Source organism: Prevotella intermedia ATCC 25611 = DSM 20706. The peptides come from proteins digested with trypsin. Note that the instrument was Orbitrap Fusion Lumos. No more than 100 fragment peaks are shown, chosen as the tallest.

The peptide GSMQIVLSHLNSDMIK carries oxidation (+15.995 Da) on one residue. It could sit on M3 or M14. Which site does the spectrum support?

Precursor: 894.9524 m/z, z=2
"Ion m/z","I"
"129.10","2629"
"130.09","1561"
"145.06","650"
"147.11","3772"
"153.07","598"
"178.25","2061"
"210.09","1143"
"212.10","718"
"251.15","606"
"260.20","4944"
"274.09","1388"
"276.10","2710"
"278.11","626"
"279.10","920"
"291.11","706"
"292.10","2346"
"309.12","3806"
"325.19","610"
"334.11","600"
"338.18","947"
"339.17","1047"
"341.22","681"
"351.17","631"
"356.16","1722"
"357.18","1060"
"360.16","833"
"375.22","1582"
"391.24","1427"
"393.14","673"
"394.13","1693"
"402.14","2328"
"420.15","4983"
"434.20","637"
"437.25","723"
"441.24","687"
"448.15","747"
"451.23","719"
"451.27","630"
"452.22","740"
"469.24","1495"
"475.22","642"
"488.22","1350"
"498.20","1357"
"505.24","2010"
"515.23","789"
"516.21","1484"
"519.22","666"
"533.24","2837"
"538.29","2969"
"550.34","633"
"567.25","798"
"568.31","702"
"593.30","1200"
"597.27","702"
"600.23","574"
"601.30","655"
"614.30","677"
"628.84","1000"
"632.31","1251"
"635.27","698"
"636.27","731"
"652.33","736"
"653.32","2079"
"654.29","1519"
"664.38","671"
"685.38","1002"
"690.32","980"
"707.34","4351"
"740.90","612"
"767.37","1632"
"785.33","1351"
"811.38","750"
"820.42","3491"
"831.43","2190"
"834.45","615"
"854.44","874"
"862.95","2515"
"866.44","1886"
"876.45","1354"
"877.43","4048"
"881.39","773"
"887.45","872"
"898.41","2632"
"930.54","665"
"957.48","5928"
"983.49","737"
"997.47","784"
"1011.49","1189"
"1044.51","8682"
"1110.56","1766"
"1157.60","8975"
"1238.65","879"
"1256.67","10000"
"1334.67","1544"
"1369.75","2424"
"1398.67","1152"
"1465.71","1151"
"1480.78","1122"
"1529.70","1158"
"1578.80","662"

The peptide is GSM[+15.9949]QIVLSHLNSDMIK, with the modification on M3. Putting the modification on M3 matches y9 at 1044.51, y10 at 1157.60 and y11 at 1256.67; putting it on M14 does not.

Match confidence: 99%
What each peak is: {"y1-H2O": 129.10, "y1-NH3": 130.09, "b2": 145.06, "y1": 147.11, "internal-HL": 251.15, "y2": 260.20, "b3-H2O": 274.09, "internal-M[+15.9949]Q": 276.10, "b3": 292.10, "internal-SDM": 334.11, "internal-LSH": 338.18, "internal-QIV": 341.22, "b4-CH4SO": 356.16, "internal-DMI": 360.16, "y3": 391.24, "b4-H2O": 402.14, "b4": 420.15, "internal-VLSH": 437.25, "internal-NSDM": 448.15, "internal-LSHL": 451.27, "b5-CH4SO": 469.24, "a5": 505.24, "b5-H2O": 515.23, "b5-NH3": 516.21, "b5": 533.24, "b6-CH4SO": 568.31, "y5": 593.30, "b6-H2O": 614.30, "y11++": 628.84, "b6": 632.31, "y12++": 685.38, "y6-NH3": 690.32, "y6": 707.34, "y13-NH3++": 740.90, "y7": 820.42, "y15-CH4SO++": 834.45, "prec-CH4SO++": 862.95, "y15++": 866.44, "y8": 957.48, "y9": 1044.51, "y10": 1157.60, "y11-H2O": 1238.65, "y11": 1256.67, "b13-CH4SO": 1334.67, "y12": 1369.75, "b13": 1398.67, "b14-CH4SO": 1465.71, "y13-NH3": 1480.78, "b14": 1529.70, "b15-CH4SO": 1578.80}